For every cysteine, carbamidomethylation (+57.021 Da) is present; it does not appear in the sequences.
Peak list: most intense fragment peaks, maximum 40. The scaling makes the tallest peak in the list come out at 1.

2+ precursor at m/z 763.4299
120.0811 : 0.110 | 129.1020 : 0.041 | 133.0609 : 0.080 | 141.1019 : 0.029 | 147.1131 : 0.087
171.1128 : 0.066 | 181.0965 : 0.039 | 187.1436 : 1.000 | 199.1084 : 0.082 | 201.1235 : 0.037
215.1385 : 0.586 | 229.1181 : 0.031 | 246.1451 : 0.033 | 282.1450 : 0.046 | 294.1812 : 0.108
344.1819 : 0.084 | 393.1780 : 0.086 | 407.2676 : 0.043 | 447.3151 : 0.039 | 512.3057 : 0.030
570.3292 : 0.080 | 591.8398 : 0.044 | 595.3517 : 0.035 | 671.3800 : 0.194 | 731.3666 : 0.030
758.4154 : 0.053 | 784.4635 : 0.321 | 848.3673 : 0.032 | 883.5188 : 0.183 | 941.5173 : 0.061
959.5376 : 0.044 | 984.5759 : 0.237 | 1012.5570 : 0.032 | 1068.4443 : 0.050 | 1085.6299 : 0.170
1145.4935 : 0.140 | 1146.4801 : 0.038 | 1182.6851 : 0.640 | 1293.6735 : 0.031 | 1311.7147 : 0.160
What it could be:
  TLEPTTVLTYLFK	99%
Chemical formula: C73H116N14O21; Calculated mass: 1524.8439 Da; Precursor mass error: +0.9 ppm; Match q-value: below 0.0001; Protein match: arginine--tRNA ligase (SMACR_08028, A0A8S8ZRE2); Position in protein: 664-676; Precursor neutral mass: 1524.845 Da
Labelled peaks:
mz,ion
147.1131,y1
294.1812,y2
407.2676,y3
570.3292,y4
671.3800,y5
784.4635,y6
883.5188,y7
984.5759,y8
1085.6299,y9
1182.6851,y10
591.8398,y10(2+)
1311.7147,y11
215.1385,b2
344.1819,b3
129.1020,y1-H2O
187.1436,a2
171.1128,int(PT-CO)
181.0965,int(PT-H2O)
199.1084,int(PT)
201.1235,int(TV)
512.3057,int(PTTVL)
120.0811,imm(F)

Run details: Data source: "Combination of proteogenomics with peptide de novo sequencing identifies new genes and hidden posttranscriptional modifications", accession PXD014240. The sample comes from Sordaria macrospora. Experimental condition: strain: R19027 (wild type); genotype: wild type; genome: PRJNA391581; material: mycelium; time: 7 days; medium: BMM liquid medium; method: trypsin digestion, pH 8. The proteins underwent trypsin digestion.